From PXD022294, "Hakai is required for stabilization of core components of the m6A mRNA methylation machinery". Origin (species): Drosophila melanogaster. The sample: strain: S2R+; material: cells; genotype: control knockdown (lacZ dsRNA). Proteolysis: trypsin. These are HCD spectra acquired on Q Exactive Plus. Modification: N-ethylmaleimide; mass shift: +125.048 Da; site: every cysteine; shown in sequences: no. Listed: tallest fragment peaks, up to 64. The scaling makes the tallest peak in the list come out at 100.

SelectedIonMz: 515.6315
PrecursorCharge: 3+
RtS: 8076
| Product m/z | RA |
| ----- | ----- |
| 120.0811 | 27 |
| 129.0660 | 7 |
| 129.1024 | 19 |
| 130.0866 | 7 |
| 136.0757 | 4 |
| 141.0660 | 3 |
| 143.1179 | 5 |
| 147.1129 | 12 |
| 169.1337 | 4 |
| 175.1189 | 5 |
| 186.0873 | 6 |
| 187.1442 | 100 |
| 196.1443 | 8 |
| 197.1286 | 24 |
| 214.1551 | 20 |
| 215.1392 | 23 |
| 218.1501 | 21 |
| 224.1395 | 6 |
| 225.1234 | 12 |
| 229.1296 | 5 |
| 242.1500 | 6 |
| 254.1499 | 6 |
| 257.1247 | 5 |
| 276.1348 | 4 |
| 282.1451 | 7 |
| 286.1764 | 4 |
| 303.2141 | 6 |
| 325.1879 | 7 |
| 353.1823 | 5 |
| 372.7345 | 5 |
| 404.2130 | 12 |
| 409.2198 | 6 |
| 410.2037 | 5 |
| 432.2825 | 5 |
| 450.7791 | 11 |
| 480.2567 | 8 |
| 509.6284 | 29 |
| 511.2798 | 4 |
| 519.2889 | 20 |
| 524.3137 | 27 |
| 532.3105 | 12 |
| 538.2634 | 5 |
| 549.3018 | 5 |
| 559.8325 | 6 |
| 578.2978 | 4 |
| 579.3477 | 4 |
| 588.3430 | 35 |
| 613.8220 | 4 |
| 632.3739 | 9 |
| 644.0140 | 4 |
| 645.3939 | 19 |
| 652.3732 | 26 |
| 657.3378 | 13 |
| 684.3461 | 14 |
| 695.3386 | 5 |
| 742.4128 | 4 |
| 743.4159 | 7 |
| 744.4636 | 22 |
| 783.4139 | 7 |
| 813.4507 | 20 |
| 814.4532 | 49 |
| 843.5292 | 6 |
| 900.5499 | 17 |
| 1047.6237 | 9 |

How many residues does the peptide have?
Length: 16 residues.

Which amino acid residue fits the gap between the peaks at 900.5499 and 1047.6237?
With a residue mass of 147.0684, phenylalanine (F) matches the gap of 147.0738.

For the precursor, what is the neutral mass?
First m/z − 1.00728, then × 3: 1543.873 Da.

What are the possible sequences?
QLGAGAFGVVLKGEAK [0.99]

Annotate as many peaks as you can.
y1 +K: 147.11
y2 +A: 218.15
y4 +GE: 404.21
y5 +K: 532.31
y6 +L: 645.39
y7 +V: 744.46
y7 2+: 372.73
y8 +V: 843.53
y9 +G: 900.55
y9 2+: 450.78
y10 +F: 1047.62
y10 2+: 524.31
y11 2+ +A: 559.83
y12 2+ +G: 588.34
y14 2+ +GA: 652.37
b2 +QL: 242.15
y1-H2O: 129.10
y1-NH3: 130.09
b2-H2O: 224.14
b2-NH3: 225.12
b3-NH3: 282.15
b4-NH3: 353.18
b5-H2O: 409.22
b5-NH3: 410.20
b6-H2O: 480.26
b8-H2O: 684.35
b9-H2O: 783.41
a2: 214.16
parent-H2O 3+: 509.63
GA internal: 129.07
GAG internal: 186.09
GAGA internal: 257.12
GAF internal: 276.13
immonium F: 120.08
Further peaks fit a co-eluting peptide: TIAYFTLAK/2 at m/z 514.30, with b2 215.14, b3 286.18, y4 432.28, y5 579.35, y6 742.41, y7 813.45